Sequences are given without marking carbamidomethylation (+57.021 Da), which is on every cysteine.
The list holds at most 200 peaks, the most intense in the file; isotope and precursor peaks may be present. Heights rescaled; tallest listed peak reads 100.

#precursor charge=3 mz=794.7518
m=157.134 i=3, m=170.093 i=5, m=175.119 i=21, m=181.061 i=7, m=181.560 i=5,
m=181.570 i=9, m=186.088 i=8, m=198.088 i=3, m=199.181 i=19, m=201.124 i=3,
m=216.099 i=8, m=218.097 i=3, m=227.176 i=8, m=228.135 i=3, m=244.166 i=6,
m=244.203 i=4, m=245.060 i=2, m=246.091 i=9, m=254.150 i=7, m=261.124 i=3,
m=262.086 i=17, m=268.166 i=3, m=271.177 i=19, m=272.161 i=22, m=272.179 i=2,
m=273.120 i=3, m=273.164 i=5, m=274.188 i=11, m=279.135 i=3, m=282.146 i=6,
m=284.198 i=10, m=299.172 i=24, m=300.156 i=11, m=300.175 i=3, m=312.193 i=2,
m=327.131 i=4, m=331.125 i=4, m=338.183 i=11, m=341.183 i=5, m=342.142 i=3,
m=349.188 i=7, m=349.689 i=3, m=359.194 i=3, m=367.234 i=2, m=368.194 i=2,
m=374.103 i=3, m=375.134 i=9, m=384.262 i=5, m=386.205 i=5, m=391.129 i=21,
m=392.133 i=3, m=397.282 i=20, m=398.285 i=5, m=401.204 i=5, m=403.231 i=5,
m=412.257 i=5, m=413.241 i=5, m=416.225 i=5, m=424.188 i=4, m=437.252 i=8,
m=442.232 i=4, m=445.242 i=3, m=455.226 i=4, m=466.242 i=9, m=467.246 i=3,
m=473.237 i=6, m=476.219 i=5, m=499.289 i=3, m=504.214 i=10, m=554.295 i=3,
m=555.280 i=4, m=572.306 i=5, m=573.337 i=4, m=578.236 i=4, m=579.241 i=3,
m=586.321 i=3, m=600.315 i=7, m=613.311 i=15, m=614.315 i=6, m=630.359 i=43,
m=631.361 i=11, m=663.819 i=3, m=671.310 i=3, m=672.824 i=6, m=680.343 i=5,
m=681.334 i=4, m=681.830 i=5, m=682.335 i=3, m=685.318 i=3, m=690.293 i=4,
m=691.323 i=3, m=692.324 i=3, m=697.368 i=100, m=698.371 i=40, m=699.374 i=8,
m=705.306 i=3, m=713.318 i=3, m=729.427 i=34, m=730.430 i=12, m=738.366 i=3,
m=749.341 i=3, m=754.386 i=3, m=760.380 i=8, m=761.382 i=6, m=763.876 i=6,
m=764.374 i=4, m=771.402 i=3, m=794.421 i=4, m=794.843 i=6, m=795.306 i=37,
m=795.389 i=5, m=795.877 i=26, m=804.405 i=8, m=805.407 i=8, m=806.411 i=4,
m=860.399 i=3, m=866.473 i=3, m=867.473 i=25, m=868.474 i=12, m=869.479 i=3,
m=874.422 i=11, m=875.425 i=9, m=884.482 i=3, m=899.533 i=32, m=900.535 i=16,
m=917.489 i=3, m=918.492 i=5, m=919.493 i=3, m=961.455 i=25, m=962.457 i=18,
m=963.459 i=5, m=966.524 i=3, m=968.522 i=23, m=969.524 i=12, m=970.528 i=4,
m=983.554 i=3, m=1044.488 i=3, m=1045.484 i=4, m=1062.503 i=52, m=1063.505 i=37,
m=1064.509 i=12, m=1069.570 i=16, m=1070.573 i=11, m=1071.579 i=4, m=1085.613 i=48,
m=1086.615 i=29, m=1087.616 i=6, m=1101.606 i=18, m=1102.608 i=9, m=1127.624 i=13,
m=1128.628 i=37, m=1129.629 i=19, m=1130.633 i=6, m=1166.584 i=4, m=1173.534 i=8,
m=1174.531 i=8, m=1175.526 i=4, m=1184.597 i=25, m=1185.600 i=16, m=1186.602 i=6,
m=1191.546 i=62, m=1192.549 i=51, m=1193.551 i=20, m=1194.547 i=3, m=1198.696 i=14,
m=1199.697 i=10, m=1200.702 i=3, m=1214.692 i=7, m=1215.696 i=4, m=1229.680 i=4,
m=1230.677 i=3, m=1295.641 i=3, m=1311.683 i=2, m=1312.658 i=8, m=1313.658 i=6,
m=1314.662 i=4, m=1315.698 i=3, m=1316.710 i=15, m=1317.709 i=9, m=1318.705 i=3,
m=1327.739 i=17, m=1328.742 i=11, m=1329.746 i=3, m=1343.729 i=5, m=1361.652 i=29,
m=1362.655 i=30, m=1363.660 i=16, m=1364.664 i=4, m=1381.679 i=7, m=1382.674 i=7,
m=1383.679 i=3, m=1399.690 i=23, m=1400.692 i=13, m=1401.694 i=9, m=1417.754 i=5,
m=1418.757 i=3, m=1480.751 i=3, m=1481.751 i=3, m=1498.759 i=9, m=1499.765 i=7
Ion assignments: 175.119 -> y1+ +R, 274.188 -> y2+ +V, 437.252 -> y3+ +Y, 600.315 -> y4+ +Y, 697.368 -> y5+ +P, 349.188 -> y5++, 867.473 -> y6+ +K(ac), 968.522 -> y7+ +T, 1069.570 -> y8+ +T, 1184.597 -> y9+ +D, 1312.658 -> y10+ +Q, 1399.690 -> y11+ +S, 1498.759 -> y12+ +V, 186.088 -> b3+ +GGA, 299.172 -> b4+ +I, 412.257 -> b5+ +I, 499.289 -> b6+ +S, 771.402 -> b9+ +NTG, 884.482 -> b10+ +L, 983.554 -> b11+ +V, 680.343 -> y5-NH3+, 1166.584 -> y9-H2O+, 1381.679 -> y11-H2O+, 1382.674 -> y11-NH3+, 1480.751 -> y12-H2O+, 866.473 -> b10-H2O+, 966.524 -> b11-NH3+, 271.177 -> a4+, 384.262 -> a5+, 254.150 -> int. TGL-H2O, 272.161 -> int. TGL, 273.120 -> int. NTG, 331.125 -> int. SQD, 386.205 -> int. NTGL, 424.188 -> int. PYY, 272.179 -> a4+ 13C, 273.164 -> int. TGL 13C, 300.175 -> b4+ 13C, 349.689 -> y5++ 13C, 698.371 -> y5+ 13C, 699.374 -> y5+ 13C2, 868.474 -> y6+ 13C, 869.479 -> y6+ 13C2, 969.524 -> y7+ 13C, 970.528 -> y7+ 13C2, 1070.573 -> y8+ 13C, 1071.579 -> y8+ 13C2, 1185.600 -> y9+ 13C, 1186.602 -> y9+ 13C2, 1313.658 -> y10+ 13C, 1314.662 -> y10+ 13C2, 1383.679 -> y11-NH3+ 13C, 1400.692 -> y11+ 13C, 1401.694 -> y11+ 13C2, 1481.751 -> y12-H2O+ 13C, 1499.765 -> y12+ 13C
Best match: GGAIISNTGLVSQDTTK(ac)PYYVR, probability 99%
Calculated monoisotopic mass: 2381.2227 Da | Precursor error: +4.6 ppm | Bond coverage: 17 of 21 | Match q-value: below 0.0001

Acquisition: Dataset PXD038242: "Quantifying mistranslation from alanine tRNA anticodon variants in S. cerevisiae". Source species: Saccharomyces cerevisiae. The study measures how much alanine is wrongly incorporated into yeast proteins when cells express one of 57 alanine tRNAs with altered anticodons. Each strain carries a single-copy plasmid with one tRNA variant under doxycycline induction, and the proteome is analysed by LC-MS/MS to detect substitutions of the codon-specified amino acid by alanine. Conditions of this sample: material: cells; medium: medium lacking leucine and uracil. Protease used: trypsin. Which instrument and fragmentation? Orbitrap Eclipse and HCD.